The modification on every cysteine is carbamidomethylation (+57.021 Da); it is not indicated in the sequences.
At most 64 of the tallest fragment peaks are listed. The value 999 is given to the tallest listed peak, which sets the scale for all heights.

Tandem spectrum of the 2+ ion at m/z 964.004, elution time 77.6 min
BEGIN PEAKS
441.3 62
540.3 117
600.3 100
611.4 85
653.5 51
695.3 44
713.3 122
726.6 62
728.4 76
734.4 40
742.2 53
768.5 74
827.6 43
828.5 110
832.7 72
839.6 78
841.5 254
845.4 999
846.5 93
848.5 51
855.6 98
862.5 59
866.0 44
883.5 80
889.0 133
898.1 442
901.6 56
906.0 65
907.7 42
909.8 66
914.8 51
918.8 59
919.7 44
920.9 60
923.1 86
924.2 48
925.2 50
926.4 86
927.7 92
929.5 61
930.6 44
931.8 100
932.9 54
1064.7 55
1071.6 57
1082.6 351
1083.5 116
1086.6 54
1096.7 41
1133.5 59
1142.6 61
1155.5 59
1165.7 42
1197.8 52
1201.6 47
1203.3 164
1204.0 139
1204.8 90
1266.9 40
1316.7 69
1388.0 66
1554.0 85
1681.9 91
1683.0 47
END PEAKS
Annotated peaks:
845.4 → y8+
898.1 → b17++
1082.6 → b10+
841.5 → b8+
540.3 → b5+
1083.5 → b10+ 13C
828.5 → y8-NH3+
846.5 → y8+ 13C
1681.9 → b16+
1554.0 → b15+
611.4 → b6+
1316.7 → y12+
441.3 → b4+
726.6 → b7+
1064.7 → b10-H2O+
1086.6 → y10+
1201.6 → y11+
1683.0 → b16+ 13C
827.6 → y8-H2O+
1266.9 → b12+
ID: DVIIVADDLKPSDTAQLN
Assignment confidence: confident
Modified residues: none | Molecular formula: C83H139N21O31 | Intensity explained: 51% | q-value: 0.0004 | Species: Mesomycoplasma hyopneumoniae | Precursor neutral mass: 1925.993 Da | Specificity: one end was not made by the enzyme

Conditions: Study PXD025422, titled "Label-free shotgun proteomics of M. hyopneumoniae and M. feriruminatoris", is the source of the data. The study's record names Mesomycoplasma hyopneumoniae 232 and Mycoplasma feriruminatoris. The sample: strain: 232; material: cells; medium: Hayflick medium without glucose with 0.5% sodium pyruvate; time: 48 h growth. Enzymatic digestion was performed using trypsin. The measurements used LTQ Orbitrap Velos as the mass spectrometer and CID for fragmentation. Expect fragment mass errors of up to 0.5 m/z.